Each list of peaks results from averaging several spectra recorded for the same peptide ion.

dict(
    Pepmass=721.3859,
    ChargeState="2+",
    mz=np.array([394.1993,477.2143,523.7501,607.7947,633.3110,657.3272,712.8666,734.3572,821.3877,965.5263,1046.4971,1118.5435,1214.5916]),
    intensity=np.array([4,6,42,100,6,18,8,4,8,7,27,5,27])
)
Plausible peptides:
* KVPAPQSTGVSGEGK, probability 99%
Elemental formula: C61H104N18O22 | Share of listed intensity explained: 96% | Bonds covered: 7 of 14
Peak annotations: y7 at 633.31, y8 at 734.36, y9 at 821.39, y11 at 1046.50, y11++ at 523.75, y13 at 1214.59, y13++ at 607.79, y14++ at 657.33, b10 at 965.53, precursor-NH3++ at 712.87, internal PAPQ at 394.20

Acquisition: Taxonomy: Zea mays. Ions fragmented via CID.